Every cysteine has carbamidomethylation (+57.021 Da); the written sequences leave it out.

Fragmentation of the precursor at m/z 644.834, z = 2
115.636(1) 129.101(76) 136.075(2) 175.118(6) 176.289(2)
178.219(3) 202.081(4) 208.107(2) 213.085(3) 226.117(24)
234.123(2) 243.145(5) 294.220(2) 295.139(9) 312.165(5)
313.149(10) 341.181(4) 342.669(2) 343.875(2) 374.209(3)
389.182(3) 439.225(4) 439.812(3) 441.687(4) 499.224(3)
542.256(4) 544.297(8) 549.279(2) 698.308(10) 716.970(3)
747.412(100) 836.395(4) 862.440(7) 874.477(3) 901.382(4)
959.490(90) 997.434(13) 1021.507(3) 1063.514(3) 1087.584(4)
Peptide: SNKPDPYQALR
Confidence: near certain
Modified residues: none
Chemical formula: C56H89N17O18
Theoretical neutral mass: 1287.6571 Da
Bonds covered: 5 of 10
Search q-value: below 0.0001
Protein match: Multidrug efflux pump Tap (Fjoh_0591, A5FMD6)
Position in protein: 6-16
Species: Flavobacterium johnsoniae
Residues whose order the peaks leave open: S1-N2, P6-L10
Peaks accounted for: immonium Y = 136.075; y1 = 175.118; b2 = 202.081; internal PD = 213.085; internal NK = 243.145; b3-H2O = 312.165; b3-NH3 = 313.149; internal KPD = 341.181; y6^2+ = 374.209; internal PYQ = 389.182; b5 = 542.256; y9^2+ = 544.297; y6 = 747.412; y7 = 862.440; y8 = 959.490; y9 = 1087.584

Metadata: organism=Flavobacterium johnsoniae UW101. Recorded for this sample: strain: UW101; extract: SDS-PAGE gel bands, trypsin digest. The protease here was trypsin. Measured on Orbitrap Fusion Lumos.